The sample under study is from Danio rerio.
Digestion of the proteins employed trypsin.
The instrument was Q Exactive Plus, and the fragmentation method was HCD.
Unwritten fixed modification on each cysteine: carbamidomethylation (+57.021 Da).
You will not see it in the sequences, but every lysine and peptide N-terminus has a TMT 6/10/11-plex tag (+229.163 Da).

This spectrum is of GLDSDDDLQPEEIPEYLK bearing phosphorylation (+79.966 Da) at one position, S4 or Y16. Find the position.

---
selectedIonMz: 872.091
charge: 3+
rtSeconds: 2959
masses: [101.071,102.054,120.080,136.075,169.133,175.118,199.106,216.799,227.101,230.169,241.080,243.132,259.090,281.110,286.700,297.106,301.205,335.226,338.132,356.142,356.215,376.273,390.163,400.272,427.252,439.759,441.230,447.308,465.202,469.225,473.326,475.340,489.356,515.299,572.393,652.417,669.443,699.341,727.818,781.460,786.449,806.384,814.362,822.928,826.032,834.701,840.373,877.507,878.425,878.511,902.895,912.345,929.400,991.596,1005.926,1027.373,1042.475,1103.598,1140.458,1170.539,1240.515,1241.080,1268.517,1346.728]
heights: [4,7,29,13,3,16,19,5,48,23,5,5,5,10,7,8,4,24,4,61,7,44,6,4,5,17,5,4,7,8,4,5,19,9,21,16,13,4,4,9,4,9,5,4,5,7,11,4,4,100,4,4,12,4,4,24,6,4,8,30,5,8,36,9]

Modification site S4, peptide GLDS[+79.9663]DDDLQPEEIPEYLK. Modification at S4 explains y5+ at 878.511, b7+ at 1027.373 and b9+ at 1268.517; modification at Y16 does not.

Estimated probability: 99%
Peak identities: 101.071 = immonium Q; 102.054 = immonium E; 136.075 = immonium Y; 199.106 = internal PE-CO; 227.101 = internal PE; 230.169 = cleaved tag; 241.080 = internal EE-H2O; 243.132 = internal EI; 259.090 = internal EE; 338.132 = internal PEE-H2O; 356.142 = internal PEE; 376.273 = y1+; 390.163 = internal PEY; 400.272 = b2+; 439.759 = y5++; 469.225 = internal PEEI; 489.356 = y2+; 515.299 = b3+; 652.417 = y3+; 699.341 = b5-H3PO4+; 781.460 = y4+; 878.511 = y5+; 912.345 = b6+; 929.400 = b7-H3PO4+; 991.596 = y6+; 1027.373 = b7+; 1042.475 = b8-H3PO4+; 1140.458 = b8+; 1170.539 = b9-H3PO4+; 1240.515 = a9+; 1268.517 = b9+; 1346.728 = y9+